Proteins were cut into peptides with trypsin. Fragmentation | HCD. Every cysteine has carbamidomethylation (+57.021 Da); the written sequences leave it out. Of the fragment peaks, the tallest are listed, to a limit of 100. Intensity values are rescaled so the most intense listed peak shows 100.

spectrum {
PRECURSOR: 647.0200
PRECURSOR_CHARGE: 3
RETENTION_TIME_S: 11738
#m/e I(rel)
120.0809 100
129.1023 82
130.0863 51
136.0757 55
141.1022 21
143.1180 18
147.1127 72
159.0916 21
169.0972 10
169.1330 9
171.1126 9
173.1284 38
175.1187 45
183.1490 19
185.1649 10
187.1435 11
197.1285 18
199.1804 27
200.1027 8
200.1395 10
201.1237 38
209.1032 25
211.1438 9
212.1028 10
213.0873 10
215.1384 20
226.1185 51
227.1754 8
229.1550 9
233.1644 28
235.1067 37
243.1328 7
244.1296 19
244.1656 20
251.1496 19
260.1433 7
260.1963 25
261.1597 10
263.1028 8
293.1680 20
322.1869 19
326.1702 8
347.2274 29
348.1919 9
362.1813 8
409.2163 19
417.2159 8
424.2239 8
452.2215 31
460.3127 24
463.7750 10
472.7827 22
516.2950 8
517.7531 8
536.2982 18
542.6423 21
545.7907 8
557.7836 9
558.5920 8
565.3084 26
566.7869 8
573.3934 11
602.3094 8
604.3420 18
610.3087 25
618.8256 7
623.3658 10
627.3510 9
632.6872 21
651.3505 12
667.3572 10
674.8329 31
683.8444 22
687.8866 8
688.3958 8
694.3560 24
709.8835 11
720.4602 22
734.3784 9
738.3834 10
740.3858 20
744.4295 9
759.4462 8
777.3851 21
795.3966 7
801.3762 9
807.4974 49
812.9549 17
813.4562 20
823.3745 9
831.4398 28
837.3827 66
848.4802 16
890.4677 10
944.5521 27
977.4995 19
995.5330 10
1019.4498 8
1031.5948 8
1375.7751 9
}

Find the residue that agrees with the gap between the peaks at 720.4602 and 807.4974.
Taking the difference yields 87.0372, in agreement with serine (S), residue mass 87.0320.

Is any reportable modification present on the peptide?
Yes, the peptide has carbamylation on the N-terminus.

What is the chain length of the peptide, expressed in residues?
A total of 17 residues.

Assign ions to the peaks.
120.0809,F immonium
129.1023,y1-H2O
130.0863,y1-NH3
147.1127,y1
173.1284,LS-CO internal
187.1435,TL-CO internal
197.1285,TL-H2O internal
199.1804,IL-CO internal
201.1237,LS internal
209.1032,AH internal
215.1384,TL internal
226.1185,b2-H2O
227.1754,IL internal
233.1644,FI-CO internal
235.1067,SF internal
243.1328,LE internal
244.1296,b2
251.1496,HL internal
260.1963,y2
261.1597,FI internal
322.1869,LAH internal
347.2274,y3
348.1919,SFI internal
452.2215,b4
460.3127,y4
463.7750,y8-H2O(2+)
472.7827,y8(2+)
516.2950,y9(2+)
557.7836,b10-H2O(2+)
565.3084,b5
566.7869,b10(2+)
573.3934,y5
610.3087,b11(2+)
623.3658,y11(2+)
674.8329,b12-H2O(2+)
683.8444,b12(2+)
687.8866,y12(2+)
694.3560,b6
720.4602,y6
740.3858,b13(2+)
744.4295,y13(2+)
777.3851,b7-H2O
795.3966,b7
807.4974,y7
812.9549,y14(2+)
813.4562,y14(2+)+i
831.4398,b15-H2O(2+)
848.4802,y15(2+)
890.4677,b8-H2O
944.5521,y8
977.4995,b9-H2O
995.5330,b9
1031.5948,y9

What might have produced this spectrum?
[+43.0058]-SLAHLETLSHSFILSLK
Probability correct: 0.90

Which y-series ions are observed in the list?
y1, y2, y3, y4, y5, y6, y7, y8, y9, y11, y12, y13, y14 and y15.